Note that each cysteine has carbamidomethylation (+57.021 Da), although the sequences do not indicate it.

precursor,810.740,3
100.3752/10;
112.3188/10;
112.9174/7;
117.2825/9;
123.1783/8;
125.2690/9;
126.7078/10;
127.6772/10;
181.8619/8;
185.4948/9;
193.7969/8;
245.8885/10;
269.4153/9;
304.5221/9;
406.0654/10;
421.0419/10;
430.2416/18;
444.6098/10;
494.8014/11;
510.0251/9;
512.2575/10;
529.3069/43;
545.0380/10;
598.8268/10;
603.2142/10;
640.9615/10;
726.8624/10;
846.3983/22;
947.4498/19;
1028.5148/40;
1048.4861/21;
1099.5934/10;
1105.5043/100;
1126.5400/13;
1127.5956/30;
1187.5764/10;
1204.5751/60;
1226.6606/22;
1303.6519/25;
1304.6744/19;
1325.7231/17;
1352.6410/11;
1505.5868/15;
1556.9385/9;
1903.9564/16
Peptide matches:
1) RVSSVPSNSNVVVGTTNACAPSAR 90%
Modified residues: only the fixed ones; Chemical formula: C98H168N34O36S; Calculated monoisotopic mass: 2429.2081 Da; Backbone bonds with an ion: 9 of 23; Source protein: Keratin, type II cuticular Hb6 (KRT86, O43790); Organism: Homo sapiens; Measured neutral mass: 2429.198 Da; Residues whose order the peaks leave open: R1-S4, P6-N10, N17-R24
Fragment assignments: 846.3983 y8, 947.4498 y9, 1048.4861 y10, 1105.5043 y11, 1204.5751 y12, 1303.6519 y13, 430.2416 b4, 529.3069 b5, 1028.5148 b10, 1127.5956 b11, 1226.6606 b12, 1325.7231 b13, 1099.5934 a11

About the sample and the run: The analysed material came from Homo sapiens. Spectra were acquired by HCD fragmentation.